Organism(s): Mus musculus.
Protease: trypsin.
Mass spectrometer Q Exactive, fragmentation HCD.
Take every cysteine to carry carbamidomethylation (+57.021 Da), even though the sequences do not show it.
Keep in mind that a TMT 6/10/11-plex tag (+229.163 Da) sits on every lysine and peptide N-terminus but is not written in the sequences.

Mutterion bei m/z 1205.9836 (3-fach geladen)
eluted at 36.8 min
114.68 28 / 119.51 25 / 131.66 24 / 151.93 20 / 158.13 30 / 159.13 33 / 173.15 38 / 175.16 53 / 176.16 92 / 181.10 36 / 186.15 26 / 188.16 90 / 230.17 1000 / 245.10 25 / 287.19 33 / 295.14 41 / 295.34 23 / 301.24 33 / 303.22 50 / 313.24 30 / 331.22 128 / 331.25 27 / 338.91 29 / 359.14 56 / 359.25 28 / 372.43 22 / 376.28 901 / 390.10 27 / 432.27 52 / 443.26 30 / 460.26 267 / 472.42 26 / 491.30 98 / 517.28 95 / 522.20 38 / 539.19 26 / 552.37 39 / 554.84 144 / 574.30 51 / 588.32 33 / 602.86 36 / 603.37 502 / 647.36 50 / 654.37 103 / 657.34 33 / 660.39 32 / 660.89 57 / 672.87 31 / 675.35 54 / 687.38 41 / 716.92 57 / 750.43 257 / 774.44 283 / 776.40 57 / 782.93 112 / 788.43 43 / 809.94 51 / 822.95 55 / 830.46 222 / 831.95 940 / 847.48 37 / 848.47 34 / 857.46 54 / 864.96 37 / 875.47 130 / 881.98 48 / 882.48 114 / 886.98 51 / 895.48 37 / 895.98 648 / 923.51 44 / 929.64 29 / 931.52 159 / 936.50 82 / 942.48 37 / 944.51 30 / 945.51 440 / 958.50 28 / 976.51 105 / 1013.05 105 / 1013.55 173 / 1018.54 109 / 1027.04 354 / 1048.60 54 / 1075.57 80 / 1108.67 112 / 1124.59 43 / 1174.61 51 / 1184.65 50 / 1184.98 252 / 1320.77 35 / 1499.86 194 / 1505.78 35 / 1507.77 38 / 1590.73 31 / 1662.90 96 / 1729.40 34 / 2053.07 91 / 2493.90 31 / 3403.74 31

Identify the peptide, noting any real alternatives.
TEGGTTVTVKDDQVYPM(+15.99)NPPKYDK [near certain, 99%]

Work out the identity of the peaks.
y1 (376.28) | y2 (491.30) | y3 (654.37) | y5 (1108.67) | y5²⁺ (554.84) | y6²⁺ (603.37) | y7²⁺ (660.39) | b1 (331.22) | b2 (460.26) | b3 (517.28) | b4 (574.30) | b5 (675.35) | b6 (776.40) | b7 (875.47) | b8 (976.51) | b10²⁺ (716.92) | b11²⁺ (774.44) | b12 (1662.90) | b12²⁺ (831.95) | b13²⁺ (895.98) | b14²⁺ (945.51) | b15 (2053.07) | b15²⁺ (1027.04) | y1-NH3 (359.25) | y9-CH4SO (1499.86) | b5-H2O (657.34) | b7-H2O (857.46) | b8-H2O (958.50) | b12-H2O²⁺ (822.95) | b13-H2O²⁺ (886.98) | b14-H2O²⁺ (936.50) | b15-NH3²⁺ (1018.54) | a1 (303.22) | a2 (432.27) | a5 (647.36) | p-CH4SO³⁺ (1184.65) | int. PM(+15.99) (245.10) | int. PM(+15.99)N (359.14) | int. PPK (552.37) | int. KDD (588.32) | int. VKDD (687.38) | int. PPKYD (830.46) | whole tag (230.17)

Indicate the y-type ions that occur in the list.
y1, y2, y3, y5, y6 and y7.